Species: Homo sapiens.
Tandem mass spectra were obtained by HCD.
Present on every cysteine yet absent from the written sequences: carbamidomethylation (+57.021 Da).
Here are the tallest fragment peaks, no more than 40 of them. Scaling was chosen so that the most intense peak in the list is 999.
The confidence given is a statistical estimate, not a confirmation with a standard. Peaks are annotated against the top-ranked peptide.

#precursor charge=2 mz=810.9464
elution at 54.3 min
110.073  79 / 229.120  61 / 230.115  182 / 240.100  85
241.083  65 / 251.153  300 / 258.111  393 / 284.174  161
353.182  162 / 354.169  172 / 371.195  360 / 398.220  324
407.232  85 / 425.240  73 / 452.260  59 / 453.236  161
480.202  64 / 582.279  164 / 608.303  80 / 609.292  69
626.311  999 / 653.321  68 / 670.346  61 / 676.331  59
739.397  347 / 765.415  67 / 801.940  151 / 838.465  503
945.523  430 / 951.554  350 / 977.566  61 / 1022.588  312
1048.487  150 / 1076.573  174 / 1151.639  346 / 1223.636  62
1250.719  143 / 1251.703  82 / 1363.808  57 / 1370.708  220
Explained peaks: 110.073: imm H; 229.120: internal-VE; 230.115: a2; 240.100: b2-H2O; 241.083: b2-NH3; 258.111: b2; 284.174: y2; 353.182: b3-H2O; 354.169: b3-NH3; 371.195: b3; 398.220: y3; 452.260: b4-H2O; 453.236: b4-NH3; 582.279: b5-NH3; 609.292: y5-NH3; 626.311: y5; 653.321: b6-NH3; 670.346: b6; 739.397: y6; 765.415: b7-H2O; 801.940: parent-H2O^2; 838.465: y7; 951.554: y8; 977.566: b9-H2O; 1022.588: y9; 1151.639: y10
Call: QELVEAIVLPMNHK [99%]
PTMs: none
Elemental formula: C72H121N19O21S
Precursor mass error: +4.8 ppm
Explained intensity: 74%
From protein: 26S proteasome regulatory subunit 6A (PSMC3, P17980)
Order taken from the database: Q1-E2, P10-M11, H13-K14